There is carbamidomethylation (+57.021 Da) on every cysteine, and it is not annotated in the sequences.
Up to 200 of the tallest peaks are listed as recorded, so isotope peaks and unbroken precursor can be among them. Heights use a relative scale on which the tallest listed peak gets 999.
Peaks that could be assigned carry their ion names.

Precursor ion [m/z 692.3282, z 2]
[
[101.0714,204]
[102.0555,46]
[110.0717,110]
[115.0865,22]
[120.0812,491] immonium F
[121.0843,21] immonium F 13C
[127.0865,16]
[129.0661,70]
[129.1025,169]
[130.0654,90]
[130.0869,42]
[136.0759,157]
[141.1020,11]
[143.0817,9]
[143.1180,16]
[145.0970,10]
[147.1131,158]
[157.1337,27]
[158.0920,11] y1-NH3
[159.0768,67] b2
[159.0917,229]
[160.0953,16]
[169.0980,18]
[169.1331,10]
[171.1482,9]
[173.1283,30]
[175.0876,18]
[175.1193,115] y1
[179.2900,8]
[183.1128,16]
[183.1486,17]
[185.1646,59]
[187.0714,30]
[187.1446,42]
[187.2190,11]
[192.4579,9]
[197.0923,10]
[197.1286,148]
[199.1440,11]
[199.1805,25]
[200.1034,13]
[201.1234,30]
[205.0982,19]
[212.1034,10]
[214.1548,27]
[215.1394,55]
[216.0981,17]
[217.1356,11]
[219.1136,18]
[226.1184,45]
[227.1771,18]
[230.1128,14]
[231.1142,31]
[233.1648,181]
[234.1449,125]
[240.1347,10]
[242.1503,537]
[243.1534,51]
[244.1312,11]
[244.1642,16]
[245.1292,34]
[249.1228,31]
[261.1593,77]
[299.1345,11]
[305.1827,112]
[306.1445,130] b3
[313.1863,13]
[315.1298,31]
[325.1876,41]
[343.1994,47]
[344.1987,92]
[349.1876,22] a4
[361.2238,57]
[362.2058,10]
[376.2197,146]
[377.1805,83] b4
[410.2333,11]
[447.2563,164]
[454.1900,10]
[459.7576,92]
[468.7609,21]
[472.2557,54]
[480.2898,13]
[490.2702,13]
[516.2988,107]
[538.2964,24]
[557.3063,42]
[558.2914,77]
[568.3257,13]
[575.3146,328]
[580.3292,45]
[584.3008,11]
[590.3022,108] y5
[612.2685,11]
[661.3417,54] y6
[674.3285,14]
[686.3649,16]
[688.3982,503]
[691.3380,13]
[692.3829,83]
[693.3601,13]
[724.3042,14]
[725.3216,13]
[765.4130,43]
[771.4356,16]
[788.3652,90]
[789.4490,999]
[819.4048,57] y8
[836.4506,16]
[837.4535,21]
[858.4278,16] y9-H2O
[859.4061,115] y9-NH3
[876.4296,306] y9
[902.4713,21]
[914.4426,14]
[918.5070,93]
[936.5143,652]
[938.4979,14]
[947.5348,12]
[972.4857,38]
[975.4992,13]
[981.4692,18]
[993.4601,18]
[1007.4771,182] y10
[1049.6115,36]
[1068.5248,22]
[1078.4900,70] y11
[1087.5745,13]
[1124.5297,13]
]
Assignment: TGFAMGGTAPFGNR (confidence 99%)
Calculated mass: 1382.6401 Da; Mass error: +1.2 ppm; Matched intensity: 19%; Backbone bonds with an ion: 8 of 13; From protein: Intraflagellar transport protein component, putative (Tb10.61.1590, Q388B0); Residues: 183-196; Observed mass: 1382.642 Da

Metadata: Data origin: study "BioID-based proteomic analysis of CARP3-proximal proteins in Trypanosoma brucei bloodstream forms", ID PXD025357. The sample analysed here came from Trypanosoma brucei. Sample conditions: material: cells; time: bloodstream form. The proteins underwent trypsin digestion. The experiment used Q Exactive as its mass spectrometer. The peak lists were processed by MaxQuant, which moves fragments of known charge to their 1+ m/z.